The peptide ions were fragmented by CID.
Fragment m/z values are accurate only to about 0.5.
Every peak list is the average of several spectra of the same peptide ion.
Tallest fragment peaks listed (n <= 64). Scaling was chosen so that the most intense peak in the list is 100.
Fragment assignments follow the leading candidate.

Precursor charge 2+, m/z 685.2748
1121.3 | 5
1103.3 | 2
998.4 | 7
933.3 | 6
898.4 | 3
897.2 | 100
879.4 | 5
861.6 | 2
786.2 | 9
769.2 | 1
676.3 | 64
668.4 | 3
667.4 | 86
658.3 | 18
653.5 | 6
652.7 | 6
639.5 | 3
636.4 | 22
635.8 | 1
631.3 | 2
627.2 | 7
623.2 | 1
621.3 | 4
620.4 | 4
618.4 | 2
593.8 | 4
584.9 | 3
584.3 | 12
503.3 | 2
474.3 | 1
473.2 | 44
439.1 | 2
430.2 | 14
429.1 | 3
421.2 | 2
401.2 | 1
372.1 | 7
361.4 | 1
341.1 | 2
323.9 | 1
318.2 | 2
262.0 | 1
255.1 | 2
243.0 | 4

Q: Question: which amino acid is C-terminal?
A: Glutamate (E).

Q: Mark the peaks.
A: 584.3 [y5] | 897.2 [y8] | 998.4 [y9] | 243.0 [b2] | 372.1 [b3] | 473.2 [b4] | 786.2 [b7] | 933.3 [b8] | 1121.3 [b10] | 318.2 [y3-H2O] | 879.4 [y8-H2O] | 1103.3 [b10-H2O] | 676.3 [parent-H2O++] | 474.3 [b4 iso1]

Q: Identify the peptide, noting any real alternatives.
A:
1. NQETPSEM(+15.99)TSTE (prob. 0.99)

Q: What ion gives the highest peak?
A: At m/z 897.2 the ion is y8, which denotes the last 8 residues (PSEMTSTE), charge 1+.